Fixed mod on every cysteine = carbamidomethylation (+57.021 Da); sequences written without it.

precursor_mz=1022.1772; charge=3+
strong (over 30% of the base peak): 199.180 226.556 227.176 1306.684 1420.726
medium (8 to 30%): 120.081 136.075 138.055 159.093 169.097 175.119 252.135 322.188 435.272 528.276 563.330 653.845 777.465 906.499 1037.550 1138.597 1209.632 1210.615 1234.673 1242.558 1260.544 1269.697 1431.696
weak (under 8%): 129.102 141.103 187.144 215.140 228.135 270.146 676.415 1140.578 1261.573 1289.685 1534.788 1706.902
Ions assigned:
175.119  y1
322.188  y2
435.272  y3
563.330  y4
676.415  y5
777.465  y6
906.499  y7
1037.550  y8
1138.597  y9
1209.632  y10
1306.684  y11
653.845  y11^2+
1420.726  y12
227.176  b2
1242.558  b12-H2O
199.180  a2
141.103  PA-CO internal
169.097  PA internal
187.144  TL-CO internal
215.140  TL internal
228.135  LN internal
252.135  PAT-H2O internal
270.146  PAT internal
120.081  immonium F
Rank 1: LIVDEATSDDNSVATLNPATMETLQLFR
Confidence: 0.99
Other candidates: none found
PTMs: none
Molecular formula: C131H214N34O48S
Monoisotopic mass: 3063.5070 Da
Mass error: +0.9 ppm
Intensity explained: 70%
Cleavages seen: 13 of 27
Measured neutral mass: 3063.510 Da
Order not fixed by the main ion series: V3-L16

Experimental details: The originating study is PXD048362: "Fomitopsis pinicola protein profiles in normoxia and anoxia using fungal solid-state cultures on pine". organism=Fomitopsis pinicola. The enzyme used for digestion was trypsin. What were the spectra measured on? Orbitrap Exploris 480.